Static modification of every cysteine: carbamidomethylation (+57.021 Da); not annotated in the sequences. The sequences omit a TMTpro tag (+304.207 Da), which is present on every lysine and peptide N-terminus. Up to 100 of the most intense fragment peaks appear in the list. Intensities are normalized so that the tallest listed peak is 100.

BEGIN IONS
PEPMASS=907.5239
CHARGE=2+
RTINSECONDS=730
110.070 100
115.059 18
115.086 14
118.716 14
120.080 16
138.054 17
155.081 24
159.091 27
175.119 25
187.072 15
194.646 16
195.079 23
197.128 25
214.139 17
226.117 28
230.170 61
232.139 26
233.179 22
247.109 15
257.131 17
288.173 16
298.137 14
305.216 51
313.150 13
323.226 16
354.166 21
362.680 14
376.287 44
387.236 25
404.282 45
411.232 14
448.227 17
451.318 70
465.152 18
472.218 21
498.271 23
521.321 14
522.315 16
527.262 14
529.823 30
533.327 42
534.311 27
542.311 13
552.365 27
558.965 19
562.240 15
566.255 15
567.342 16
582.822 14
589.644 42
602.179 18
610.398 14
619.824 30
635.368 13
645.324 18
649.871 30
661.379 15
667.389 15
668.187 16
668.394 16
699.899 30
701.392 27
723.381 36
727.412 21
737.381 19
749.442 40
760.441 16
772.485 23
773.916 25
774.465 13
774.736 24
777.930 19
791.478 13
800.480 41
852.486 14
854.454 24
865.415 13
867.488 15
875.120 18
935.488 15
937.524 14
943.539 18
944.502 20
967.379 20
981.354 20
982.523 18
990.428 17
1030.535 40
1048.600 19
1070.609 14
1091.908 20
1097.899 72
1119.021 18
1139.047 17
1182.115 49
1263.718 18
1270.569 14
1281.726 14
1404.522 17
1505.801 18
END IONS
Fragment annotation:
| m/z | ion |
|---|---|
| 451.318 | y1 |
| 305.216 | cleaved tag |
| 404.282 | b1 |
| 376.287 | a1 |
| 533.327 | b2 |
| 800.480 | b5 |
| 159.091 | W immonium |
| 552.365 | y2 |
| 772.485 | a5 |
| 1263.718 | y8-H2O |
| 120.080 | F immonium |
| 867.488 | y4 |
| 1281.726 | y8 |
Suggested sequence: VEPGLFEWTK - fair, 80%; else VEPGIFEWTK - speculative, 15%
Measured neutral mass: 1813.033 Da

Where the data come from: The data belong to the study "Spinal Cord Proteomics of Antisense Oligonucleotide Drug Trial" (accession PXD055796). Species: Homo sapiens. Experimental condition: run type: fraction series; material: spinal cord tissue; extract: high-pH reversed-phase peptide fraction; fraction: 05. Digested with trypsin. Instrument: Orbitrap Astral; fragmentation: HCD.